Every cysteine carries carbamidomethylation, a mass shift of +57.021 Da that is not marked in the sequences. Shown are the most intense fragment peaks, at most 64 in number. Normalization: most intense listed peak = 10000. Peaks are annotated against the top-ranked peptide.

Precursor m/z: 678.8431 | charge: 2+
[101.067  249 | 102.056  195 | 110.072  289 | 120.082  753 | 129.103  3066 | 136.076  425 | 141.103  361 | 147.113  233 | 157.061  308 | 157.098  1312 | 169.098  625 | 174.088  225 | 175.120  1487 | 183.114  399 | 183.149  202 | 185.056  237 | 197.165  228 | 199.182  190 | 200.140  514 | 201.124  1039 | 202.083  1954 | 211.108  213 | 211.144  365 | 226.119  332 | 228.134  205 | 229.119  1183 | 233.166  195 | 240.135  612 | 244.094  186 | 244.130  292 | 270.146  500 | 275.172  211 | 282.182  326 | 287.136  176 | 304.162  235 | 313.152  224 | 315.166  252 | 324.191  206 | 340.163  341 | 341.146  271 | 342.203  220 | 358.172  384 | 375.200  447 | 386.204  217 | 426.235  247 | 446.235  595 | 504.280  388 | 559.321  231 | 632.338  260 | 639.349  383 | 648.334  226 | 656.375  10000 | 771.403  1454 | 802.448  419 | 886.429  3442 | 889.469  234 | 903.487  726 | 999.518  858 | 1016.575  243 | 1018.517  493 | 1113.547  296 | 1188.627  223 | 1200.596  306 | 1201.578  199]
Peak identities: [(102.06, "imm(E)"), (129.10, "a2"), (157.10, "b2"), (174.09, "int. SN-CO"), (175.12, "y1"), (183.15, "int. PL-CO"), (200.14, "int. NI-CO"), (201.12, "int. ID-CO"), (202.08, "int. SN"), (211.14, "int. PL"), (226.12, "b3-H2O"), (228.13, "int. NI"), (229.12, "int. ID"), (244.13, "b3"), (282.18, "int. PLA"), (287.14, "y2-NH3"), (304.16, "y2"), (315.17, "int. SNI"), (340.16, "b4-H2O"), (341.15, "b4-NH3"), (358.17, "b4"), (375.20, "y3"), (386.20, "y7^2+"), (446.24, "y4"), (559.32, "y5"), (639.35, "y6-NH3"), (656.38, "y6"), (771.40, "y7"), (886.43, "y8"), (999.52, "y9"), (1113.55, "y10"), (1200.60, "y11")]
Sequence: GVSNIDDPLAAER
Confidence: 0.99
Modifications: none; Precursor error: +2.6 ppm; Matched intensity: 76%; Cleavages seen: 11 of 12; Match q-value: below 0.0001; Source protein: DUF2764 domain-containing protein (HMPREF9195_00222, A0AA87NRQ1); Protein positions: 108-120; Residues the ladder does not order: G1-V2

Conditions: Sample details: material: cell pellet. The protease here was trypsin. The mass spectrometer was Q Exactive.